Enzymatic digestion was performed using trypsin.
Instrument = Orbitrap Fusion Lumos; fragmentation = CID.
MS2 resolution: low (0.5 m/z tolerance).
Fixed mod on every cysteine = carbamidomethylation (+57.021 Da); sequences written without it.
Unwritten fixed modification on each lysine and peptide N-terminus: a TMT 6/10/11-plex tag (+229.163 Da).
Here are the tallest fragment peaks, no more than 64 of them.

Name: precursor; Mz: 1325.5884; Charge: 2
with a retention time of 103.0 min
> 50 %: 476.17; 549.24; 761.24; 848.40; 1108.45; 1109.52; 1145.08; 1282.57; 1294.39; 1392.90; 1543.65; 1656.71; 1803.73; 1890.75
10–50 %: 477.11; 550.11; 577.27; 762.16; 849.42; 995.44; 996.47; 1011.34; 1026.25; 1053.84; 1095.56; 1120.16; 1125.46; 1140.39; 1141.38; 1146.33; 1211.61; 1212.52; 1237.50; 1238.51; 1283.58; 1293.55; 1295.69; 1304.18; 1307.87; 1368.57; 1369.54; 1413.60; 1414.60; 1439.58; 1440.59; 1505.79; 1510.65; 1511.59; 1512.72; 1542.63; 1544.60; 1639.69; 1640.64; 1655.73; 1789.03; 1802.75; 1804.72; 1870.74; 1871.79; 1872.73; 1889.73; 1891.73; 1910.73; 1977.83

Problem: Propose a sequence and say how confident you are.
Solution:
#1 MDTPSSYEAAMELFSPDQDMR: 99%

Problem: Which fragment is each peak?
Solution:
- y6, 761.24
- y8, 995.44
- y9, 1108.45
- y10, 1237.50
- y11, 1368.57
- y12, 1439.58
- y13, 1510.65
- y14, 1639.69
- y15, 1802.75
- y16, 1889.73
- b2, 476.17
- b3, 577.27
- b7, 1011.34
- b8, 1140.39
- b9, 1211.61
- b10, 1282.57
- b11, 1413.60
- b12, 1542.63
- b13, 1655.73
- y4 or a3, 549.24
- b6 or y7, 848.40
- b2 isotope, 477.11
- y6 isotope, 762.16
- y8 isotope, 996.47
- y9 isotope, 1109.52
- b10 isotope, 1283.58
- y14 isotope, 1640.64

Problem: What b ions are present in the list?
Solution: b2, b3, b7, b8, b9, b10, b11, b12 and b13.